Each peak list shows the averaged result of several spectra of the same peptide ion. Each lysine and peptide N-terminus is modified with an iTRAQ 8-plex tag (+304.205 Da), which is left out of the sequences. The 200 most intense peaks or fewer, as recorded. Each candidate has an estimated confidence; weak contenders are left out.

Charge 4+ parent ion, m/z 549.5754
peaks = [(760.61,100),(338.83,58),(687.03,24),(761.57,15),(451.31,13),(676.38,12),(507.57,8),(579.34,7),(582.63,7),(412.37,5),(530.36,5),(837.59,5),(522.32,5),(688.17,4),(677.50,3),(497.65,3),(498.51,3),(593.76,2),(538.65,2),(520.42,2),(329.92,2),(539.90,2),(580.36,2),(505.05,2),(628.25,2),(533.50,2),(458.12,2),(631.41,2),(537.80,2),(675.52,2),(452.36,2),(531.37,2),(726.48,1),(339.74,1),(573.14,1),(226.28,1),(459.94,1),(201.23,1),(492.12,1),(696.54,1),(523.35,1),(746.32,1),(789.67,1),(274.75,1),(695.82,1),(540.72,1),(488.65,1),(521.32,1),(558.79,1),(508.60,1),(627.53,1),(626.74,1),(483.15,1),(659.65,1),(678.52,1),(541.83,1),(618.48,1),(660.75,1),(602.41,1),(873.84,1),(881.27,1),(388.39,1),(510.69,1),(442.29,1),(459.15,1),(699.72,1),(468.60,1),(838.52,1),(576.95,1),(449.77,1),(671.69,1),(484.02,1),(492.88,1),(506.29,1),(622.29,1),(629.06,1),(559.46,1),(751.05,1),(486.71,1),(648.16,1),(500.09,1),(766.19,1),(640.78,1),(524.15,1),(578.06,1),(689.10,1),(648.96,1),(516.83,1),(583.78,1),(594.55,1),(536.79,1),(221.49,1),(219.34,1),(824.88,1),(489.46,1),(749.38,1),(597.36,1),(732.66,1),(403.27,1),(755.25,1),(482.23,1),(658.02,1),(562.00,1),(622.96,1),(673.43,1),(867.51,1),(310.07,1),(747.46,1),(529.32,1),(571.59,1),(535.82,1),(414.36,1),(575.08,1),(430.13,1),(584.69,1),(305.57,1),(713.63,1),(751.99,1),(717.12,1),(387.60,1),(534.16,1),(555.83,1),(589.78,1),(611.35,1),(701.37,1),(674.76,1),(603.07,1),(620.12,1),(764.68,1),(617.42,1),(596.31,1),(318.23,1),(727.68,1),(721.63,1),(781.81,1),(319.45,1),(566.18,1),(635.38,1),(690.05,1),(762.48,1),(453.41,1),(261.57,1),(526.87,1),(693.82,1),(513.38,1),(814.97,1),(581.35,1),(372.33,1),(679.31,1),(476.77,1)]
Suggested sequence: TVISDRPLWFPGAK (99%)
Chemical formula: C89[13C]14H163N25[15N]2O25
Matched intensity: 61%
Source protein: Chlorophyll a-b binding protein CP29.2, chloroplastic (LHCB4.2, Q9XF88)
Position in protein: 47-60
Taxon: Arabidopsis thaliana
Order not fixed by the main ion series: T1-L8
Fragment matches:
b10^2+	760.61
y4^2+	338.83
b9^2+	687.03
y1	451.31
y4	676.38
y3	579.34
y5^2+	412.37
y2	522.32
y4 13C	677.50
b8^2+	593.76
y3 13C	580.36
y1 13C	452.36
y2 13C	523.35

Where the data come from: This sample is of Arabidopsis thaliana origin. Fragmentation was done with CID. Fragment masses are of low resolution, good to about 0.5 m/z.